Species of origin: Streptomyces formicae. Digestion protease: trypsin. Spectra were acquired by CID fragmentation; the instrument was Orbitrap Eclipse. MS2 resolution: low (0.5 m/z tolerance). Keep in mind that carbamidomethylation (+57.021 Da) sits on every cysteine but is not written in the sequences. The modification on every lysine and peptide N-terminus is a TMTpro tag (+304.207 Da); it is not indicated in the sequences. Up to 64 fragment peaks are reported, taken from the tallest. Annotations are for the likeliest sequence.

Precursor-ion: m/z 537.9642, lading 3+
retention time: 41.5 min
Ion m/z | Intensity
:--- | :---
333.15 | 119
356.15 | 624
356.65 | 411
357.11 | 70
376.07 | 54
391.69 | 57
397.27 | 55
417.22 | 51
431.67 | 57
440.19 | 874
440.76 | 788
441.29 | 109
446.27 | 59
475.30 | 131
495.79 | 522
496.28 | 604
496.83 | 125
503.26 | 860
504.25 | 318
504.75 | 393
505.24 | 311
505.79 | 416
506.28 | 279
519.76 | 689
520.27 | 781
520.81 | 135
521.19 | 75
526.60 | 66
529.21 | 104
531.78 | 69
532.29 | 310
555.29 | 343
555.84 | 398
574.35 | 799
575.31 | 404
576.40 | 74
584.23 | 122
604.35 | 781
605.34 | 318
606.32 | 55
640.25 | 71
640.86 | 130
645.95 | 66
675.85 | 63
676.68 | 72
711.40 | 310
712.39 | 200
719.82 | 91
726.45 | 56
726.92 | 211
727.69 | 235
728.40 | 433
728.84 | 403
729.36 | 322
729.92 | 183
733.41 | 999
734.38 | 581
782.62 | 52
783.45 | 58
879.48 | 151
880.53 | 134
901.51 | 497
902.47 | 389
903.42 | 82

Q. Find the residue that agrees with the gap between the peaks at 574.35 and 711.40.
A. They sit 137.05 apart, and that matches histidine (H) (residue mass 137.06).

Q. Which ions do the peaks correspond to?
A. y3 at 333.15; y4 at 446.27; y5 at 503.26; y6 at 574.35; y7 at 711.40; y7^2 at 356.15; y8^2 at 391.69; y9 at 879.48; y9^2 at 440.19; y10^2 at 504.75; b2 at 475.30; b3 at 604.35; b4 at 733.41; b6 at 901.51; b7^2 at 520.27; b8^2 at 555.29; b9^2 at 584.23; b11^2 at 675.85; b12^2 at 719.82; precursor-H2O^3 at 532.29; y5 isotope at 504.25; y6 isotope at 575.31; b3 isotope at 605.34; b4 isotope at 734.38

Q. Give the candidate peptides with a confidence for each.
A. AVEEPAHAGIASR - 99%

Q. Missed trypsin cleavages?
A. Count: 0.

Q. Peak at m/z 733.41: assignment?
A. The peak at m/z 733.41 is assigned to b4, which represents the first 4 residues (AVEE), charge 1+.